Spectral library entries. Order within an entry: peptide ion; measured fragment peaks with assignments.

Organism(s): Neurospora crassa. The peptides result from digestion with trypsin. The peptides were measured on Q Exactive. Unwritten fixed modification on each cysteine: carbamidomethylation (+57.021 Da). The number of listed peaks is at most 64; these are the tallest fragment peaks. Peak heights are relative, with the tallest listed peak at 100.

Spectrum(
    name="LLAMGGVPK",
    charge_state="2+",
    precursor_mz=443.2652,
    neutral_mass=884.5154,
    mz_values=[101.072, 104.053, 110.072, 115.087, 116.071, 120.081, 127.087, 129.066, 129.103, 130.066, 130.087, 136.076, 143.118, 147.113, 155.081, 157.134, 158.092, 159.092, 169.134, 171.113, 173.129, 175.091, 175.119, 183.113, 183.150, 185.129, 185.165, 187.145, 196.144, 197.129, 199.108, 199.181, 200.140, 201.124, 207.114, 215.139, 218.151, 226.156, 227.102, 227.176, 234.146, 244.166, 246.091, 257.132, 271.177, 285.158, 298.214, 317.128, 317.165, 329.150, 329.192, 340.200, 388.202, 416.194, 425.251, 457.279, 559.318, 588.319, 589.297, 653.341, 659.358, 771.394, 772.425, 788.412],
    intensity_values=[8, 7, 25, 6, 4, 21, 7, 4, 42, 7, 15, 30, 6, 24, 6, 13, 5, 13, 5, 5, 5, 5, 37, 5, 7, 5, 8, 13, 7, 10, 12, 69, 4, 5, 9, 7, 5, 19, 5, 26, 7, 100, 4, 5, 4, 8, 4, 10, 7, 6, 7, 7, 12, 6, 4, 11, 4, 11, 5, 5, 30, 6, 4, 4],
    ann=["", "imm(M)", "", "", "", "", "", "", "y1-H2O", "", "y1-NH3", "", "", "y1", "", "", "", "", "", "", "", "", "", "", "", "", "", "", "", "", "", "a2", "", "", "", "", "", "y2-H2O", "", "b2", "", "y2", "int(MGG)", "", "", "", "b3", "int(AMGG)", "", "", "", "", "", "", "", "y5", "", "y6", "", "", "y7", "", "", ""]
)
Probability correct: 99%

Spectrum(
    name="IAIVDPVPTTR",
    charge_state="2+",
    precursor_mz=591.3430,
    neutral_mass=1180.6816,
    mz_values=[110.072, 116.071, 120.081, 129.103, 130.087, 136.076, 147.113, 157.134, 169.134, 175.119, 184.107, 185.129, 185.165, 191.119, 195.077, 197.129, 212.103, 213.124, 213.160, 214.120, 219.113, 223.108, 233.165, 235.145, 237.135, 241.119, 242.150, 244.166, 247.075, 253.192, 260.197, 263.140, 296.125, 298.212, 304.679, 310.213, 320.124, 321.108, 328.189, 334.188, 337.153, 338.135, 355.161, 364.199, 369.179, 372.226, 402.743, 433.257, 456.319, 457.241, 474.269, 567.354, 585.363, 608.353, 670.390, 698.447, 785.416, 804.477, 808.497, 809.481, 826.508, 884.485, 969.558, 997.572],
    intensity_values=[14, 15, 36, 24, 17, 41, 23, 19, 21, 13, 5, 39, 16, 12, 6, 19, 5, 15, 5, 4, 5, 12, 5, 33, 4, 7, 6, 6, 6, 6, 25, 18, 17, 10, 4, 9, 6, 19, 5, 11, 5, 10, 8, 9, 7, 23, 5, 8, 40, 8, 16, 11, 7, 5, 100, 9, 13, 5, 4, 17, 7, 11, 6, 4],
    ann=["", "", "", "", "", "", "", "a2", "", "y1", "", "b2", "", "", "", "", "", "", "", "", "", "", "", "", "", "", "", "", "", "", "", "", "", "b3", "", "", "", "", "int(IVD)", "", "", "", "", "", "", "", "", "", "", "y4-NH3", "y4", "", "", "", "y6", "", "y7", "", "", "", "", "y8", "", "y9"]
)
Probability correct: 90%